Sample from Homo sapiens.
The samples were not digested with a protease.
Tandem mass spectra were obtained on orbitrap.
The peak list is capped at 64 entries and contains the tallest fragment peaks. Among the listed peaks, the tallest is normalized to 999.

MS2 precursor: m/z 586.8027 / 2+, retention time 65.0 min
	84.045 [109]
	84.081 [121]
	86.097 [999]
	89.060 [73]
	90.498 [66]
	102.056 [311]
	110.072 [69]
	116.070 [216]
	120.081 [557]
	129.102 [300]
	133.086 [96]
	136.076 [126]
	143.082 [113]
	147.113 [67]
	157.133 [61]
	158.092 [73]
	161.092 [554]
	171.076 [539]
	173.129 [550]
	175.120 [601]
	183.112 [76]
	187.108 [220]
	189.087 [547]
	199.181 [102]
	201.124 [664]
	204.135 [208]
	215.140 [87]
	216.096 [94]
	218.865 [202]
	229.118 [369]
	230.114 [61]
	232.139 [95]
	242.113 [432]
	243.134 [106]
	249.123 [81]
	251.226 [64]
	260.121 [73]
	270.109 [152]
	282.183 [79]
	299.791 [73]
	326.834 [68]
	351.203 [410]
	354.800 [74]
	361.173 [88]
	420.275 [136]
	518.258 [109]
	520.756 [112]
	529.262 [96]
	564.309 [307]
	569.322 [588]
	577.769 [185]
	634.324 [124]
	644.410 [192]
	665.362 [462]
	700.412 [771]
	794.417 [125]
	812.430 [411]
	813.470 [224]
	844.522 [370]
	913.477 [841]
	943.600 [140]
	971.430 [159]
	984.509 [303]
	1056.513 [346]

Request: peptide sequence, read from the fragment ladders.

The precursor is at m/z 586.8027, its charge is 2+, and its neutral mass is 1171.591 Da.

y ladder as read from the C-terminus, with water plus a proton (19.018) as the base:
y1 147.113: +128.095 = K
y2 204.135: +57.022 = G
y3 351.203: +147.068 = F
y5 564.309: +213.106 = a gap (could be G + R, or N + V, in either order)
y6 665.362: +101.053 = T
y7 812.430: +147.068 = F
y8 913.477: +101.047 = T
y9 984.509: +71.032 = A
Spacing between the final y ion and MH+: 188.09 = a gap (could be S + T, in either order)

The b ions, taken from the N-terminus, build up from a proton (1.007):
b2 189.087: +188.080 = a gap (could be G + M, or S + T, in either order)
b3 260.121: +71.034 = A
b4 361.173: +101.052 = T

What the steps support is <188.080>ATFT<213.106>FGK; they leave the rest open.

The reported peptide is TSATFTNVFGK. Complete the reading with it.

188.080 = TS (calculated 188.080)
213.106 = NV (calculated 213.111)
Calculated mass 1171.587 Da; observed 1171.591 Da.

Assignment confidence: firm
Ion assignments: 84.081 -> immonium K-NH3, 120.081 -> immonium F, 129.102 -> y1-H2O, 147.113 -> y1, 161.092 -> a2, 171.076 -> b2-H2O, 187.108 -> y2-NH3, 189.087 -> b2, 204.135 -> y2, 242.113 -> b3-H2O, 260.121 -> b3, 351.203 -> y3, 361.173 -> b4, 564.309 -> y5, 665.362 -> y6, 794.417 -> y7-H2O, 812.430 -> y7, 913.477 -> y8, 984.509 -> y9